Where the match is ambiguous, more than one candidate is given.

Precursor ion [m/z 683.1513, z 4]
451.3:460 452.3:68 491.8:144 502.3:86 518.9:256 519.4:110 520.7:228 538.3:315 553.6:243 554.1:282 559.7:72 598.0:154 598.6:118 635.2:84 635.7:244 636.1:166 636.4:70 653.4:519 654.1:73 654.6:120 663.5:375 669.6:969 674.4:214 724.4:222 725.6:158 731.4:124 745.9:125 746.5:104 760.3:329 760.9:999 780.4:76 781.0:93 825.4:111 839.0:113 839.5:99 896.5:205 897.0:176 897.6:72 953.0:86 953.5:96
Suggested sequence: (+304.21)-K(+304.21)VTVPAGGTASVDLTADSK(+304.21), 0.99
Modifications: a TMTpro tag on the N-terminus, a TMTpro tag on K1 and a TMTpro tag on K19; Calculated monoisotopic mass: 2728.5792 Da; Intensity explained: 29%; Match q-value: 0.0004; Species: Streptomyces formicae
Marked peaks: 451.3 -> y1 | 452.3 -> y1 13C | 518.9 -> b4²⁺ | 538.3 -> y2 | 653.4 -> y3 | 724.4 -> y4 | 745.9 -> b10²⁺ | 780.4 -> b11-H2O²⁺ | 825.4 -> y5 | 896.5 -> b13²⁺ | 953.5 -> b14²⁺

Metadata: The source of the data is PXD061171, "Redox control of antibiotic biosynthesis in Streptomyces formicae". The sample originates from Streptomyces formicae. Sample details: material: whole-cell biomass; medium: SFM agar; time: 5 days growth. Digested with trypsin. Fragmentation was carried out by CID, with Orbitrap Eclipse as the instrument. Fragment m/z values are accurate only to about 0.5.